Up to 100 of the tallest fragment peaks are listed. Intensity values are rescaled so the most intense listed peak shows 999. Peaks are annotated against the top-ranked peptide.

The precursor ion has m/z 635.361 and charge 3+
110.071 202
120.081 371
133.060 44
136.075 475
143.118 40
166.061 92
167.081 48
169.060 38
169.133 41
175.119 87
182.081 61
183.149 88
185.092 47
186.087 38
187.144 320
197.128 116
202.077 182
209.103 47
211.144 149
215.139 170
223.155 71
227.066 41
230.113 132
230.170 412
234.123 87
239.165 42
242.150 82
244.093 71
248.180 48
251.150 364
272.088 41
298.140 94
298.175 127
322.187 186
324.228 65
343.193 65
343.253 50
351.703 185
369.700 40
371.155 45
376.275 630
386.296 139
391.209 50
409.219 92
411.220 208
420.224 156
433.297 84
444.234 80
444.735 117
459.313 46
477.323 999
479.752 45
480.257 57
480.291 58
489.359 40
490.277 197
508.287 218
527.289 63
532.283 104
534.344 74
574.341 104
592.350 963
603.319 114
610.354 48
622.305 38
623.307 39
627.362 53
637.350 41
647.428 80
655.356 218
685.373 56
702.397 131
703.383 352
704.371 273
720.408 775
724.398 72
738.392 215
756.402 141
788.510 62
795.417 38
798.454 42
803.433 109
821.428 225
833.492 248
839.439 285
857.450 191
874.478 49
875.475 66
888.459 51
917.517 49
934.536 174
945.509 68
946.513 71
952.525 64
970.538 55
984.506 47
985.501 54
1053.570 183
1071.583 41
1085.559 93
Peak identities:
376.275,y1 +K(tmt)
477.323,y2 +T
239.165,y2++
592.350,y3 +D
720.408,y4 +Q
833.492,y5 +L
934.536,y6 +T
251.150,b2 +LH
322.187,b3 +A
409.219,b4 +S
508.287,b5 +V
655.356,b6 +F
756.402,b7 +T
857.450,b8 +T
970.538,b9 +L
1071.583,b10 +T
459.313,y2-H2O
574.341,y3-H2O
702.397,y4-H2O
703.383,y4-NH3
351.703,y4-H2O++
917.517,y6-NH3
391.209,b4-H2O
490.277,b5-H2O
637.350,b6-H2O
738.392,b7-H2O
369.700,b7-H2O++
839.439,b8-H2O
420.224,b8-H2O++
952.525,b9-H2O
1053.570,b10-H2O
527.289,b10-H2O++
223.155,a2
480.291,a5
627.362,a6
187.144,int TL-CO
197.128,int TL-H2O
209.103,int HA
215.139,int TL
242.150,int LQ
244.093,int QD
110.071,imm H
120.081,imm F
230.170,tag ion
ID: LHASVFTTLTLQDTK(tmt) (almost certain)
Chemical formula: C83[13C]4H143N20[15N]O26
Theoretical neutral mass: 1903.0618 Da
Matched intensity: 66%
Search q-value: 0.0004
Protein match: SusC/RagA family TonB-linked outer membrane protein (AOB46_06790, A0A0N0IX52)
Residues: 332-346
Observed mass: 1903.061 Da
Residues the ladder does not order: L1-H2

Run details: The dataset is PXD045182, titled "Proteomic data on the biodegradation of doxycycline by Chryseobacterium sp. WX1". Source organism: Chryseobacterium sp. P567. Proteolysis was carried out with trypsin. MS2 spectra: HCD, acquired on Orbitrap Exploris 480.